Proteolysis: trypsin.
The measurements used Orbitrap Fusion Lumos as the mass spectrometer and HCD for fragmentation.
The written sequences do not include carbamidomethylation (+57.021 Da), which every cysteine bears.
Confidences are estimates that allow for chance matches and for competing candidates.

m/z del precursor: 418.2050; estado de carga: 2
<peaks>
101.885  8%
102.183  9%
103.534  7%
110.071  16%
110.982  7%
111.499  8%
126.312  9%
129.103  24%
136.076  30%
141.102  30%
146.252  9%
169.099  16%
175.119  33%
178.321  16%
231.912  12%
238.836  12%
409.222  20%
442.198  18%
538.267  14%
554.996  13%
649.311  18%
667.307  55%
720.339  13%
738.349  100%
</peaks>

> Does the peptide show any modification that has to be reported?
None.

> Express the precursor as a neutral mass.
Take the m/z, subtract 1.00728, multiply what remains by 2, and you get 834.395 Da.

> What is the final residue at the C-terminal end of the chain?
Arginine (R).

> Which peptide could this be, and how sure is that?
PAEEYAR (99%)

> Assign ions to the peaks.
175.119 y1 +R, 409.222 y3 +YA, 538.267 y4 +E, 667.307 y5 +E, 738.349 y6 +A, 169.099 b2 +PA, 649.311 y5-H2O, 720.339 y6-H2O, 141.102 a2, 136.076 imm. Y

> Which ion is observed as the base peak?
The ion y6 accounts for m/z 738.349: the last 6 residues (AEEYAR), charge 1+.

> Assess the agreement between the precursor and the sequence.
By calculation the m/z is 418.2009, which means an error of +9.9 ppm.

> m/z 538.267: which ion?
The ion y4 accounts for m/z 538.267: the last 4 residues (EYAR), charge 1+.

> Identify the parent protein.
Thimet oligopeptidase (THOP1, P52888), residues 572 to 578.